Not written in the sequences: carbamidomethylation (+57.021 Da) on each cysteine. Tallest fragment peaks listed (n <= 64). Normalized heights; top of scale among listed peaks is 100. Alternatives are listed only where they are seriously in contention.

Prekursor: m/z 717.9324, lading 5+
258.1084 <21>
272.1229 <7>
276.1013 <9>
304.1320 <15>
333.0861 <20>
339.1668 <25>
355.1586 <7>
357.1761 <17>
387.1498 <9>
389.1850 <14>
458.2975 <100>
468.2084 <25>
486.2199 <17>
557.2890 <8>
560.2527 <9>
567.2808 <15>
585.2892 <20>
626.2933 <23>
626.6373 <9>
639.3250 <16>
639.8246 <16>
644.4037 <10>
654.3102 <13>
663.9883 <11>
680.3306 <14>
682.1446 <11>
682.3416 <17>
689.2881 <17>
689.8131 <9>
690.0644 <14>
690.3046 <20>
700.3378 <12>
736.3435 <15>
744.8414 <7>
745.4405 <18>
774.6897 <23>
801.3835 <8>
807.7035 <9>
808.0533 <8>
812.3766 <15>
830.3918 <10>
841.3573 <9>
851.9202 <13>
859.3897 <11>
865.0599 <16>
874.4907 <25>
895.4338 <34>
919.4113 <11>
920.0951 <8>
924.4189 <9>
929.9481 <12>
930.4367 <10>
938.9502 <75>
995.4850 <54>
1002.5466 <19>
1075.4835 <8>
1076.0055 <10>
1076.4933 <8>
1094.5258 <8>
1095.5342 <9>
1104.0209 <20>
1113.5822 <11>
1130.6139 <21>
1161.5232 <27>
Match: EVQEVSASYNGVDGCLSSTLEHQVASHHQSSNK picked at isotope +1 (toss-up); else EVQEVSASYN[+0.9840]GVDGCLSSTLEHQVASHHQSSNK (long shot)
Organism: Homo sapiens
Peak annotations under the best match:
700.3378,y6
924.4189,y8
995.4850,y9
1094.5258,y10
680.3306,y12++
744.8414,y13++
801.3835,y14++
851.9202,y15++
895.4338,y16++
938.9502,y17++
626.2933,y17+++
663.9883,y18+++
1104.0209,y20++
736.3435,y20+++
1161.5232,y21++
774.6897,y21+++
807.7035,y22+++
357.1761,b3
486.2199,b4
585.2892,b5
830.3918,b8
929.9481,y17-H2O++
930.4367,y17-NH3++
339.1668,b3-H2O
468.2084,b4-H2O
567.2808,b5-H2O
654.3102,b6-H2O
812.3766,b8-H2O
258.1084,int QE
272.1229,int GVD
333.0861,int DGC
1095.5342,y10 isotope

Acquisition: Sampled organism(s): Homo sapiens. Sample conditions: strain: U2OS; treatment: hydroxyurea; time: 24 h; extract: His10-SUMO-2 conjugate purification (denaturing). The protein sample was treated with trypsin for digestion. Fragmentation technique: HCD.